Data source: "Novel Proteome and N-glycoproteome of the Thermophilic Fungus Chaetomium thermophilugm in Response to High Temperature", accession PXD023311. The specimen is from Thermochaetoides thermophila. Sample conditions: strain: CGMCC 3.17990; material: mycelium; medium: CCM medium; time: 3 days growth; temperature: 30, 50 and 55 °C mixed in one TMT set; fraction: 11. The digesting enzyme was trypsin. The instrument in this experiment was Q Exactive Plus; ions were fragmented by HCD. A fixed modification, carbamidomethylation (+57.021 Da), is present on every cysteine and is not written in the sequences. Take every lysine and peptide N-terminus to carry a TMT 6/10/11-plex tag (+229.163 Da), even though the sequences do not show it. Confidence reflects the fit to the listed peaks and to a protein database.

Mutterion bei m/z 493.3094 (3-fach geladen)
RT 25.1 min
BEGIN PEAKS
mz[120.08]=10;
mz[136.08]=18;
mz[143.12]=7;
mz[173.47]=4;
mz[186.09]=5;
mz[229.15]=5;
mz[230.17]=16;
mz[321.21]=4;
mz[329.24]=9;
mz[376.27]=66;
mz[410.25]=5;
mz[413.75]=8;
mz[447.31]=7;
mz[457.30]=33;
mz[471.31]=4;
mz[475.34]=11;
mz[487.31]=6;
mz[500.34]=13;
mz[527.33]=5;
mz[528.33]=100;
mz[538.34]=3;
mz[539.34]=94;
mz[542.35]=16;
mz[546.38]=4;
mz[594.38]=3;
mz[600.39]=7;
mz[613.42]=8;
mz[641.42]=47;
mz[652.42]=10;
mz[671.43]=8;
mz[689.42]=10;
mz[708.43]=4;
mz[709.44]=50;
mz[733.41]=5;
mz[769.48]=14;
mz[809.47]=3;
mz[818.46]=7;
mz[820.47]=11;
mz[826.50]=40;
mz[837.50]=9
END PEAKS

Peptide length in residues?
Number of residues: 9.

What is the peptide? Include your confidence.
VQALQGLYK - 99%

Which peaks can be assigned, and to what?
376.27: y1; 539.34: y2; 652.42: y3; 709.44: y4; 837.50: y5; 329.24: b1; 457.30: b2; 528.33: b3; 641.42: b4; 769.48: b5; 826.50: b6; 820.47: y5-NH3; 809.47: b6-NH3; 500.34: a3; 613.42: a4; 487.31: precursor-H2O+++; 186.09: internal QG; 136.08: Imm-Y; 230.17: tag ion

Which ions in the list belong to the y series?
y1, y2, y3, y4 and y5.

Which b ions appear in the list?
b1, b2, b3, b4, b5 and b6.

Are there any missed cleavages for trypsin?
It has none.